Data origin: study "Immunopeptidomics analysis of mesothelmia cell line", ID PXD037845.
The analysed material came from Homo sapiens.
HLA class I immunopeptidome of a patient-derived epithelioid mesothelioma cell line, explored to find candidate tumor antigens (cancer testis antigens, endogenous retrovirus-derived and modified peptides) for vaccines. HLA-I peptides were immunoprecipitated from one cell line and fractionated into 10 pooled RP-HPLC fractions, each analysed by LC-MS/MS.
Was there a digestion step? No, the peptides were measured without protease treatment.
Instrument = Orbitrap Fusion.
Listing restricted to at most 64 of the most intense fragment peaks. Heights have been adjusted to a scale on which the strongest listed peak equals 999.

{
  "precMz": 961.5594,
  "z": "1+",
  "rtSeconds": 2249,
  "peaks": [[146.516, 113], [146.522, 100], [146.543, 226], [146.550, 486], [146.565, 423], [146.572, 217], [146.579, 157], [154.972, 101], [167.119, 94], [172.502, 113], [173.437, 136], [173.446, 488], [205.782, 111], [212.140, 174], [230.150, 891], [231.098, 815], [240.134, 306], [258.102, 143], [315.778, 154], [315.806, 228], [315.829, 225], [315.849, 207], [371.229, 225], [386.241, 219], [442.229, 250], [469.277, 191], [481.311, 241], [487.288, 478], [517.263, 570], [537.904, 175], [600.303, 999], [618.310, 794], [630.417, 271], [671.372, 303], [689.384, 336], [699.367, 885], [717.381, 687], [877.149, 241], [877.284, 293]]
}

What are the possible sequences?
TETKGTVLI
Confidence: 0.99

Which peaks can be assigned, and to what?
212.140  TK-H2O internal
230.150  TK internal
231.098  b2
371.229  GTVL internal
386.241  KGTV internal
442.229  b4-H2O
517.263  b5
600.303  b6-H2O
618.310  b6
630.417  y6
689.384  a7
699.367  b7-H2O
717.381  b7

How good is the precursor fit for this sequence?
We calculate m/z 961.5564, so the error is +3.1 ppm.